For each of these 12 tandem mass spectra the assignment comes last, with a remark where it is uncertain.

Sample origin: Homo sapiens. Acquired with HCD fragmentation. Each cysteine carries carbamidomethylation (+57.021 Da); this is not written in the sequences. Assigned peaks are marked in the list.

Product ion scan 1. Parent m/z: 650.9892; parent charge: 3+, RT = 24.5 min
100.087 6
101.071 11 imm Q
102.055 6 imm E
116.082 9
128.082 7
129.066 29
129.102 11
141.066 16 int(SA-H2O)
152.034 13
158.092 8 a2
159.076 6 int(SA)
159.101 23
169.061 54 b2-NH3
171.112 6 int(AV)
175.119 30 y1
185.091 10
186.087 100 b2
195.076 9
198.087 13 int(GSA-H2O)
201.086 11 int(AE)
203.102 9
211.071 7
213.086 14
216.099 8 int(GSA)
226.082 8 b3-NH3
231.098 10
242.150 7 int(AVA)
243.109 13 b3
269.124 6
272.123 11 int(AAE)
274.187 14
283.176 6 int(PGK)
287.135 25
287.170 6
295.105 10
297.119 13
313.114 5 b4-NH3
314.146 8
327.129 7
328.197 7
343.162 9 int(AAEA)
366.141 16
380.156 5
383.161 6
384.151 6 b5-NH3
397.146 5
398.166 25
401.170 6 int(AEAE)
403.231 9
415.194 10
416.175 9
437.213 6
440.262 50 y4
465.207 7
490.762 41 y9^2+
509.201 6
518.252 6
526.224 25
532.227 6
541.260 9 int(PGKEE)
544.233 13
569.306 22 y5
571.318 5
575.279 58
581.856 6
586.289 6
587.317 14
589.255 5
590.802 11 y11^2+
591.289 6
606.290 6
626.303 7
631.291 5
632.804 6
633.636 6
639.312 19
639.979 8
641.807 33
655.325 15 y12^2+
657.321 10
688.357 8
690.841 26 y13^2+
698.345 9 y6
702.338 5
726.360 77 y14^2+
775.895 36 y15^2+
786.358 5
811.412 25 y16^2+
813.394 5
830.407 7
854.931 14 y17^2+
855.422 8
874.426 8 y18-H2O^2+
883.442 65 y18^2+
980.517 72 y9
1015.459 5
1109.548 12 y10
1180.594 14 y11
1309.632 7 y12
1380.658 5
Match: GQGSAVAAEAEPGKEEPPAR
Conf.: confident
Lower-ranked matches: nothing close

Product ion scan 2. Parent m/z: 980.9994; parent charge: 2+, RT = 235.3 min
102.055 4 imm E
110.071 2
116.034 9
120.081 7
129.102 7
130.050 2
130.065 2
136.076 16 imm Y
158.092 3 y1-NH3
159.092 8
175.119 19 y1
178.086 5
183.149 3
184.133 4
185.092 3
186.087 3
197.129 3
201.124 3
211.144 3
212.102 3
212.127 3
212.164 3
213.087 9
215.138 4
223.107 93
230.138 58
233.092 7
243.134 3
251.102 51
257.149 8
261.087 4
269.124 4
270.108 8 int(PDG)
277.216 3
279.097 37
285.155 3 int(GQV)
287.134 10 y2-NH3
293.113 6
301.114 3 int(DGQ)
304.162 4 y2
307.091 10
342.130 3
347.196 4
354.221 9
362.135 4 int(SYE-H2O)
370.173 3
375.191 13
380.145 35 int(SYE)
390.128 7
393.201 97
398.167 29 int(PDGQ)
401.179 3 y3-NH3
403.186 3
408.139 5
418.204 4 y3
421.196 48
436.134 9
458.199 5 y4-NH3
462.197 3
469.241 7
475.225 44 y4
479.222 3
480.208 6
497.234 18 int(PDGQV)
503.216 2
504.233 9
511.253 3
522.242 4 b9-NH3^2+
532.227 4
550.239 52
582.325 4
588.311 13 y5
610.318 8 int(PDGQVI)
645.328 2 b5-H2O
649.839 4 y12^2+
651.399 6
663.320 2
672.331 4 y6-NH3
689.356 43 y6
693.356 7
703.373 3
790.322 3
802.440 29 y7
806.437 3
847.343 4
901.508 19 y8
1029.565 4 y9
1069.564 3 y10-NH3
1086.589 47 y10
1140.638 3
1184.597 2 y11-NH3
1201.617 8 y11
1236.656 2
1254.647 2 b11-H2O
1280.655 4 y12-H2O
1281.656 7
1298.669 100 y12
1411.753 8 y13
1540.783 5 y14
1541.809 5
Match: (+42.01)-KSYELPDGQVITIGNER
Conf.: confident
Lower-ranked matches: nothing close

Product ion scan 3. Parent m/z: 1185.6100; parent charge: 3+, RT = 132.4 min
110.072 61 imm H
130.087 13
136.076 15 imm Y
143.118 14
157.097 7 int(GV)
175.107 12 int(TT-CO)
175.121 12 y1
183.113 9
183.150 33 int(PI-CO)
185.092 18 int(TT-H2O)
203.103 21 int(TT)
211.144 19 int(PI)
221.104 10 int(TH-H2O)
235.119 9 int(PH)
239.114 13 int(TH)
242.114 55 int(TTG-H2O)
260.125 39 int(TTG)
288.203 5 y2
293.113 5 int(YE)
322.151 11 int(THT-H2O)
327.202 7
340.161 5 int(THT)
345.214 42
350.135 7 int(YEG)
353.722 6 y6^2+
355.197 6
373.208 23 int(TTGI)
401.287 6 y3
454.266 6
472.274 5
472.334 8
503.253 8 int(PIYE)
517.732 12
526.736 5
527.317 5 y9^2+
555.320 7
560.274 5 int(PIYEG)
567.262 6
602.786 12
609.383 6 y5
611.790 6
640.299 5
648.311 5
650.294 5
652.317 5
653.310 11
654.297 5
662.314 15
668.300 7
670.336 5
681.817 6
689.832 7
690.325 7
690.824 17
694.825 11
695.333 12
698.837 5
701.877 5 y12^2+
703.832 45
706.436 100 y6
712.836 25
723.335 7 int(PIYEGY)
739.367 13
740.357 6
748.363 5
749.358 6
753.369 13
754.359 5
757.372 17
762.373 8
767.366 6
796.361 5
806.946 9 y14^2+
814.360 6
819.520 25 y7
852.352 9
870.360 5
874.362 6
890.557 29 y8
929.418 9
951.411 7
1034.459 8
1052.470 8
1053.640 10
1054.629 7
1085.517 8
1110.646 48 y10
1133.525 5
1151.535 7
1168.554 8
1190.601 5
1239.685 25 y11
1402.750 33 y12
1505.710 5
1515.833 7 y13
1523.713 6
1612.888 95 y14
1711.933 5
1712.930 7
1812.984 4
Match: ASGRTTGIVMDSGDGVTHTVPIYEGYALPHAILR
Conf.: fairly confident
Lower-ranked matches: nothing close

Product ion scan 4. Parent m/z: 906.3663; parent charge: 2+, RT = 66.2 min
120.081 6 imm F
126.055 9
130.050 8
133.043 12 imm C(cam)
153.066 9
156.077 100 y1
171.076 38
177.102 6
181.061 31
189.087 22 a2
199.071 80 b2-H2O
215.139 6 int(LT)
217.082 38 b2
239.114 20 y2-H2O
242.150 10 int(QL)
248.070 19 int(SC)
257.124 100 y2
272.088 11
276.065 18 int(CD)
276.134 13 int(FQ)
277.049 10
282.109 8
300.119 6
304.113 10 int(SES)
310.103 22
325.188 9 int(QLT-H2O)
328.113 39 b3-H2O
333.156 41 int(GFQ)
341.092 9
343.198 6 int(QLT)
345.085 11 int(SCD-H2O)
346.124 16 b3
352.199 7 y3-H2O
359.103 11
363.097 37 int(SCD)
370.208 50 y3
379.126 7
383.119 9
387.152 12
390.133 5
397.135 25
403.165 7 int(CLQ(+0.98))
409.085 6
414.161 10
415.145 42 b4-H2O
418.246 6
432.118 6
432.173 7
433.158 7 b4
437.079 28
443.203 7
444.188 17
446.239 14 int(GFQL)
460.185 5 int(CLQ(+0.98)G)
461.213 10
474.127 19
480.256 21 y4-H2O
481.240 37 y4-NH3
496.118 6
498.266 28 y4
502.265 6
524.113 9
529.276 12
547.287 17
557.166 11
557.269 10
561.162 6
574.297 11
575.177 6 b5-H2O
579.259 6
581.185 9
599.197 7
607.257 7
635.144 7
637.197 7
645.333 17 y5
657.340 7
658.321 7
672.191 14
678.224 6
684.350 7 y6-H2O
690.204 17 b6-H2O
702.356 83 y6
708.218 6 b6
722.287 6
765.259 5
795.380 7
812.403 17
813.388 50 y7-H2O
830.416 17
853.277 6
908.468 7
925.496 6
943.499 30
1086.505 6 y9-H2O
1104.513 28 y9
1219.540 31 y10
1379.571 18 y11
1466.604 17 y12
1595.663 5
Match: ESESCDCLQ(+0.98)GFQLTH
Conf.: confident
Lower-ranked matches: nothing close

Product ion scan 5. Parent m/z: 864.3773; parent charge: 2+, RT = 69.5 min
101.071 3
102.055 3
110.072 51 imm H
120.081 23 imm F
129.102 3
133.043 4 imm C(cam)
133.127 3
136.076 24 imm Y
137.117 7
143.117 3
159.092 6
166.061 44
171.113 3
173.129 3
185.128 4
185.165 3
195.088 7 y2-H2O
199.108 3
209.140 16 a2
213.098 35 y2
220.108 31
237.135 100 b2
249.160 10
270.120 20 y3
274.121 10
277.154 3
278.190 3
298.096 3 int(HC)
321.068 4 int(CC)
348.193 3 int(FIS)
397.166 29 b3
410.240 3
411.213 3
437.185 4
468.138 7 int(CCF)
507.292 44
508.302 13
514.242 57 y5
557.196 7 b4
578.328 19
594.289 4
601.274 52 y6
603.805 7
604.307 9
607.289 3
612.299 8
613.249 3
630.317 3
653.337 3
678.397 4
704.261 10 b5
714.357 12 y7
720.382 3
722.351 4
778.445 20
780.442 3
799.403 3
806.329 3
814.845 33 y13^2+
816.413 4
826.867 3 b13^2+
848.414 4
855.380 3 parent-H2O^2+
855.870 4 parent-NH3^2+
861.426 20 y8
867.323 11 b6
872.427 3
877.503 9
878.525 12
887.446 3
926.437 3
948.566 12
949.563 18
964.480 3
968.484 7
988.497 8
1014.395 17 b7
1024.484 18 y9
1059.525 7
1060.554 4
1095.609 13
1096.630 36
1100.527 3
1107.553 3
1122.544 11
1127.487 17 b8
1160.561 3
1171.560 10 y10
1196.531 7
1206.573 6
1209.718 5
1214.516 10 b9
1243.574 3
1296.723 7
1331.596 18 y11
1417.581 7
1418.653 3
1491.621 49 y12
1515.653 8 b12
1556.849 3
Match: VHCCFYFISPFGHG
Conf.: confident
Lower-ranked matches: nothing close

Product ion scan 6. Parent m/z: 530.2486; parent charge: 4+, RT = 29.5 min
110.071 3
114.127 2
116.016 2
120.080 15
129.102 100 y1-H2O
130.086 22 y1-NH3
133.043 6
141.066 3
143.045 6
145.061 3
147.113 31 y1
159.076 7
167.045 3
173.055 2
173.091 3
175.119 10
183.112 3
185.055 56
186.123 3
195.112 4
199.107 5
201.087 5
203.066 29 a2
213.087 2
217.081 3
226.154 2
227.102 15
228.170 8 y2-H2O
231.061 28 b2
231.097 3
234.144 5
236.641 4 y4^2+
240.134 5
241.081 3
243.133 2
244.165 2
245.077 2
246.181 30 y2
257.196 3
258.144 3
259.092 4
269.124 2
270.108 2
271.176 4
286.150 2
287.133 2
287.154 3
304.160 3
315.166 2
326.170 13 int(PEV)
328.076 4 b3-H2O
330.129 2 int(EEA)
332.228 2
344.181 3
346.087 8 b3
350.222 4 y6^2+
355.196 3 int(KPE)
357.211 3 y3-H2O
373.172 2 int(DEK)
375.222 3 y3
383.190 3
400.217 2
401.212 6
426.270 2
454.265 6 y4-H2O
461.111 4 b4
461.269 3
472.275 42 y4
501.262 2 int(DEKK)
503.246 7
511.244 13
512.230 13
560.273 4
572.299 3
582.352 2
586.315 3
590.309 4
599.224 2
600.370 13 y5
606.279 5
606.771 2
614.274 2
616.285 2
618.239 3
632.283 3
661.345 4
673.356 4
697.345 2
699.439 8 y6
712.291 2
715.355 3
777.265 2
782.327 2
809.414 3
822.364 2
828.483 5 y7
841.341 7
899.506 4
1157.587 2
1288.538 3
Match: DDDDDEKKEEAEVKPEVK
Conf.: confident
Lower-ranked matches: nothing close

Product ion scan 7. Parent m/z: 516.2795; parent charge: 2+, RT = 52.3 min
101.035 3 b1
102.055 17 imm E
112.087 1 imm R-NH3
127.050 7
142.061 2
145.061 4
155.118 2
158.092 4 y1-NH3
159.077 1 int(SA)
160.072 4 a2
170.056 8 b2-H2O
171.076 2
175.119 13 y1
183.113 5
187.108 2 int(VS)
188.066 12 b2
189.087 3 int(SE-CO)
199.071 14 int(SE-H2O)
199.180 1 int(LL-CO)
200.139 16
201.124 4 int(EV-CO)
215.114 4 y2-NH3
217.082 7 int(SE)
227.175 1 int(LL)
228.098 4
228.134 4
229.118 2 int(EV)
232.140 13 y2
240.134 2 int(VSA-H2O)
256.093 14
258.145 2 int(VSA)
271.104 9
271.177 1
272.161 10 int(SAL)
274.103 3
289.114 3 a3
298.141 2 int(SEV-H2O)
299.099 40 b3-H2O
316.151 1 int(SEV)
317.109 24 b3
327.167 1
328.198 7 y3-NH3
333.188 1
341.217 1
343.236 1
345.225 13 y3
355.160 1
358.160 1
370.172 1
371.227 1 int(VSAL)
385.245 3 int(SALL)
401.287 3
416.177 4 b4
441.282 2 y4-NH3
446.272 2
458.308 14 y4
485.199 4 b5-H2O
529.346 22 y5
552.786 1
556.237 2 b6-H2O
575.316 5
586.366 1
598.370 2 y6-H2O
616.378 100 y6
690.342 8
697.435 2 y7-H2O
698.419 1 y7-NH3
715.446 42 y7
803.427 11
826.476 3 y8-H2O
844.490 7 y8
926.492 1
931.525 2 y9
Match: (+43.01)-GSEVSALLGR
Conf.: confident
Lower-ranked matches: nothing close

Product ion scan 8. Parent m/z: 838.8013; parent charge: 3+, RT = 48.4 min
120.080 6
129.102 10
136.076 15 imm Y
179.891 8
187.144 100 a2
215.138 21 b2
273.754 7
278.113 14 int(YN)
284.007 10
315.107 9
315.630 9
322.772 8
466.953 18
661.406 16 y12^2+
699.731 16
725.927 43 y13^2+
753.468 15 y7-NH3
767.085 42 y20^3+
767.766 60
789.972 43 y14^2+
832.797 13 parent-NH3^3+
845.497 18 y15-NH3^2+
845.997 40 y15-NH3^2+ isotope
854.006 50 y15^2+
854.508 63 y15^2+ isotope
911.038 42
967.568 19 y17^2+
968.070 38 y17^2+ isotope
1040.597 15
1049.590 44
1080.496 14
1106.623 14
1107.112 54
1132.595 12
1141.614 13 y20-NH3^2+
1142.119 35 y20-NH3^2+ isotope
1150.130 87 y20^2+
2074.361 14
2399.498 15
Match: TLSDYNIQKESTLHLVLRLRGG isolated at M+1
Conf.: fairly confident
Lower-ranked matches: nothing close

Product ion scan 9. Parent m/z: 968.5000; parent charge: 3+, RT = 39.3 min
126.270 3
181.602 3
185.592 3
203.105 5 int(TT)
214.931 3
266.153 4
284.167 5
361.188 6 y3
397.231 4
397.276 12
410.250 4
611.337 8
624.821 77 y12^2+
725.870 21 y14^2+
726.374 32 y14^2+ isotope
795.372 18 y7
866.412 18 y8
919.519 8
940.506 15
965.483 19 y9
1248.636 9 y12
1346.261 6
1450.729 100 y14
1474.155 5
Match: GKQAKVLENAEGARTTPSVVAFTADGER isolated at M+1
Conf.: tentative
Lower-ranked matches: GKQ(+0.98)AKVLENAEGARTTPSVVAFTADGER, doubtful; GKQAKVLEN(+0.98)AEGARTTPSVVAFTADGER, doubtful

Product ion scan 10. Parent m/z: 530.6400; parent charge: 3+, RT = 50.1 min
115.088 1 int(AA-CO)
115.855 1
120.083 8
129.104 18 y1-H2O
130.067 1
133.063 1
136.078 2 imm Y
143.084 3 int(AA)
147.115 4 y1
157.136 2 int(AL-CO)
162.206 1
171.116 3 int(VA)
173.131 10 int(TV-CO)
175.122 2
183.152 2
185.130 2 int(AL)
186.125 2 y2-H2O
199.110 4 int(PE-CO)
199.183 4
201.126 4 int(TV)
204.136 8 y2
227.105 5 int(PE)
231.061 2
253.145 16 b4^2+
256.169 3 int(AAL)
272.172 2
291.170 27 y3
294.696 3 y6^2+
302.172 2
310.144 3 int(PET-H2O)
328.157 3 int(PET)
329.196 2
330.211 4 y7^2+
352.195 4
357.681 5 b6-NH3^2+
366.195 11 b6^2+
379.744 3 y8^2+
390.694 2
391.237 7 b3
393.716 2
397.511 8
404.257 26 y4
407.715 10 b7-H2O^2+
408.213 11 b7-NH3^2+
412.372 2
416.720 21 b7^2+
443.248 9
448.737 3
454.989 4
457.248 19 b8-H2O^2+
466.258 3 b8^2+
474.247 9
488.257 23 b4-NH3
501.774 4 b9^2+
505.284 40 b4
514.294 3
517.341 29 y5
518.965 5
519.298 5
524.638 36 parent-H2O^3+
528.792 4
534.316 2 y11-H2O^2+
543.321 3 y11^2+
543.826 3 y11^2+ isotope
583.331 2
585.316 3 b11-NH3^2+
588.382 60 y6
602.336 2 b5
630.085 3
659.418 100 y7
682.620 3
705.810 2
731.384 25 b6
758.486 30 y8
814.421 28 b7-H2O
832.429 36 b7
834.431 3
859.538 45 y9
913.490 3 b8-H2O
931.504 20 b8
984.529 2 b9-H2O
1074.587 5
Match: KYVNPETVAALLSGK
Conf.: confident
Lower-ranked matches: nothing close

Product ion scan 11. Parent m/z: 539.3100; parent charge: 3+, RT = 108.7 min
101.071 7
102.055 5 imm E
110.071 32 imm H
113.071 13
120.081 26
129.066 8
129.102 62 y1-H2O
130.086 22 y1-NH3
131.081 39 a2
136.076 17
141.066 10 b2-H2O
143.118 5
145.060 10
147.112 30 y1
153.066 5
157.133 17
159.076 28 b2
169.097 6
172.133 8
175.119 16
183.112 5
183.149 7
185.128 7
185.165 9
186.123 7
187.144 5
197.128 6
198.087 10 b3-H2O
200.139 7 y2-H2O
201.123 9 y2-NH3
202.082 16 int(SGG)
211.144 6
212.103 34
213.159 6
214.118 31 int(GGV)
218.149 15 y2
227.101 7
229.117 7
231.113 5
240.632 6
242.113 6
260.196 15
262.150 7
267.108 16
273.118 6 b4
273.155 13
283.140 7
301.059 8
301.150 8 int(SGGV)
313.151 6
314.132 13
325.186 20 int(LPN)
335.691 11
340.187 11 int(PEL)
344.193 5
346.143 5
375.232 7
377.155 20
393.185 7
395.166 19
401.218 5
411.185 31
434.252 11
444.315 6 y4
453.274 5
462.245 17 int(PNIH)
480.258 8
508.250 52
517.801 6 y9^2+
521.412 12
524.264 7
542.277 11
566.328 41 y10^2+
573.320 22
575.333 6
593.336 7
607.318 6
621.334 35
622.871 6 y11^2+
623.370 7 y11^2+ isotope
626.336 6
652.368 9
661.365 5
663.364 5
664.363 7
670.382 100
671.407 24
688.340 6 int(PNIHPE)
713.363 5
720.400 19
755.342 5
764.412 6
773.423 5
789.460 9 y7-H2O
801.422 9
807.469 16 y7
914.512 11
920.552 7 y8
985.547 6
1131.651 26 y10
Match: ASGGVLPNIHPELLAK
Conf.: confident
Lower-ranked matches: nothing close

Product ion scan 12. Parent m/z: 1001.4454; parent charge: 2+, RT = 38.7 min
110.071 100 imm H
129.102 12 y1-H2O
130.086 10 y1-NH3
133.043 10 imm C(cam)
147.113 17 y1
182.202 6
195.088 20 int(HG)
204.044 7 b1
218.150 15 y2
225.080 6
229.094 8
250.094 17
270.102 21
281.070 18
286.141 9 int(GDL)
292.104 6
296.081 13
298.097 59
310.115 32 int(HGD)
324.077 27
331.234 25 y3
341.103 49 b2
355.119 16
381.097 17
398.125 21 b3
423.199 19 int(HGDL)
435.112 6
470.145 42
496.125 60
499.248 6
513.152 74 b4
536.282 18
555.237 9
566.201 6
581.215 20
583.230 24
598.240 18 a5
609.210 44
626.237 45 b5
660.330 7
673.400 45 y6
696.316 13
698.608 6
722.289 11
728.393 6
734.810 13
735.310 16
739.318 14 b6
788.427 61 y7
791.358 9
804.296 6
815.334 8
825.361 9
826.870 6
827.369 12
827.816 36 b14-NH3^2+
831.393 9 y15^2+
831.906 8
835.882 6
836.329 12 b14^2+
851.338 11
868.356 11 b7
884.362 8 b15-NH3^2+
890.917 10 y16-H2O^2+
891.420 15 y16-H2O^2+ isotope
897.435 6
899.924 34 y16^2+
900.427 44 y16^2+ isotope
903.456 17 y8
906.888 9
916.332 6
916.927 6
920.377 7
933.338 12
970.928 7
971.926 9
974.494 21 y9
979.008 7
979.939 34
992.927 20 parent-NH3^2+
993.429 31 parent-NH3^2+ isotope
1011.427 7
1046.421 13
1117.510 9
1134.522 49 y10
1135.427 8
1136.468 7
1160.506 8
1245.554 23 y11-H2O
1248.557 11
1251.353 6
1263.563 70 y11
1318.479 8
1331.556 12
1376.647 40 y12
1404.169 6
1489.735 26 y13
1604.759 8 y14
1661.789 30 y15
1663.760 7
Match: (+43.01)-CHGDLLECADDRADLAK
Conf.: confident
Lower-ranked matches: nothing close